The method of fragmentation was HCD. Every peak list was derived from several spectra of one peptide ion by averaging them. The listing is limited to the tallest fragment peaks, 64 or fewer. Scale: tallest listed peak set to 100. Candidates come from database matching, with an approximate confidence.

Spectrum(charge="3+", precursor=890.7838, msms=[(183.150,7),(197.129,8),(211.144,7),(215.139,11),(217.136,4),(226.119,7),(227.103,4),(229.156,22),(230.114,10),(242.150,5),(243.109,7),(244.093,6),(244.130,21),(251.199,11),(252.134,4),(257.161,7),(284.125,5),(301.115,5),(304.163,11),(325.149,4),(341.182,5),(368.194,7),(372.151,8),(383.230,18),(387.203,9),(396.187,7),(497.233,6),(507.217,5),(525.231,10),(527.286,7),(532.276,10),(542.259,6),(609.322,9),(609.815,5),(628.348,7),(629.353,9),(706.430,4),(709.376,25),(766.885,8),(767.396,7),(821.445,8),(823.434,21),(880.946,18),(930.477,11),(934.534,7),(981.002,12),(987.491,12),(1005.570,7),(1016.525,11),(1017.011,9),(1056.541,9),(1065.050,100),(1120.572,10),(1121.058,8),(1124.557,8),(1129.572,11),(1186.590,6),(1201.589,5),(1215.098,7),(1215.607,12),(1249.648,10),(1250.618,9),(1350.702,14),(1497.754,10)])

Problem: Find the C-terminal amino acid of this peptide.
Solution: Arginine, written R.

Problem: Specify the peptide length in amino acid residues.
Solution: Its length is 25 residues.

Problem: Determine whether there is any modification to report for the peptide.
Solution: No, nothing to report.

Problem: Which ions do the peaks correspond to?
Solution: 183.15 (internal IP-CO); 211.14 (internal IP); 227.10 (internal EP); 242.15 (b3); 243.11 (internal AGN); 244.09 (internal NE); 301.12 (internal GNE); 304.16 (y2); 372.15 (internal AGNE); 396.19 (b5-NH3); 525.23 (b6-NH3); 532.28 (y4); 542.26 (b6); 609.32 (y10++); 609.82 (y10++ 13C); 709.38 (y12++); 766.89 (y13++); 767.40 (y13++ 13C); 823.43 (y14++); 880.95 (y15++); 930.48 (y16++); 981.00 (y17++); 1016.53 (y18++); 1017.01 (y18++ 13C); 1056.54 (y19-NH3++); 1065.05 (y19++); 1120.57 (y9); 1121.06 (y20-NH3++); 1129.57 (y20++); 1186.59 (y21++); 1215.10 (y22++); 1215.61 (y22++ 13C); 1250.62 (y23++)

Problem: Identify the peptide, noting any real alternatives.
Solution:
1. GLAGNEPATVDIDSIPGFIRDVEER (very high)